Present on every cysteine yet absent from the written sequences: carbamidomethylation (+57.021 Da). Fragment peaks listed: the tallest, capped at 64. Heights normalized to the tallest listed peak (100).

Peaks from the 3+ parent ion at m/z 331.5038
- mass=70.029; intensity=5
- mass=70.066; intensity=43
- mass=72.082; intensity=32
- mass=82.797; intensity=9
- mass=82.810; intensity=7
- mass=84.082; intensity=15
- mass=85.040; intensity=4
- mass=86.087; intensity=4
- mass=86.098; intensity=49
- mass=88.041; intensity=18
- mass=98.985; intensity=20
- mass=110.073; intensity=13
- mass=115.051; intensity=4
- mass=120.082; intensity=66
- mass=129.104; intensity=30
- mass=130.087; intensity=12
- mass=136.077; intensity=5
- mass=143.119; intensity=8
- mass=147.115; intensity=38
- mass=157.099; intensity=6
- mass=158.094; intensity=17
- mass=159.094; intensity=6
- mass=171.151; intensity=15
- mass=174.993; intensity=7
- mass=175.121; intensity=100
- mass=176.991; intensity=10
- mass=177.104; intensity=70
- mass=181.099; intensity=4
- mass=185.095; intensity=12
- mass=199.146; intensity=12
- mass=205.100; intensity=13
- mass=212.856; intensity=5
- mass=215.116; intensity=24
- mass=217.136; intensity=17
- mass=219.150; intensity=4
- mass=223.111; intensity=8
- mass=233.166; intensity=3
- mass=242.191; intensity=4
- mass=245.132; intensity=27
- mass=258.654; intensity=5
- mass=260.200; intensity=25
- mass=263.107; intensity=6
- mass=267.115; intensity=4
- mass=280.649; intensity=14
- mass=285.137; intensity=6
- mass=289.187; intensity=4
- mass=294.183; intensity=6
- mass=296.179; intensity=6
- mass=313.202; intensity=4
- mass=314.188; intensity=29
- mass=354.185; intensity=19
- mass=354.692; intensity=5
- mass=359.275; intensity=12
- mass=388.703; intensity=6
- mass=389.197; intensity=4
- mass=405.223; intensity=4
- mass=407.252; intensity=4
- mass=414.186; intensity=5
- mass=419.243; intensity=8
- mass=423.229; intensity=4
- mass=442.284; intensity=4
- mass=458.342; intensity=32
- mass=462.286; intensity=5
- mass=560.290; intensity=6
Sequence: DGLFHEFK
Est. probability: 0.98
PTMs: none | Calculated mass: 991.4763 Da | Precursor error: +13.3 ppm | Explained intensity: 31% | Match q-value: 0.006 | Neutral mass: 991.490 Da
Peaks accounted for:
imm. K-NH3 84.08
imm. L/I 86.10
a1 88.04
imm. H 110.07
imm. F 120.08
y1-H2O 129.10
y1-NH3 130.09
y1 147.12
y4++ 280.65
y2 294.18
y5++ 354.19
y3-H2O 405.22
FHE internal 414.19
y3 423.23
y4 560.29

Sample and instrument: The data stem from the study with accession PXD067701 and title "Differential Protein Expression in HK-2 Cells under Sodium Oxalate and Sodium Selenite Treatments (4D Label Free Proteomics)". Sample: Homo sapiens. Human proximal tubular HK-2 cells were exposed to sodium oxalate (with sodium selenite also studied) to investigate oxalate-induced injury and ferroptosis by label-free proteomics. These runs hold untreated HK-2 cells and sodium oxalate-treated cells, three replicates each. The sample: strain: HK-2; material: cells; treatment: sodium oxalate. Cleavage enzyme: trypsin. Acquisition details: instrument Q Exactive, fragmentation HCD.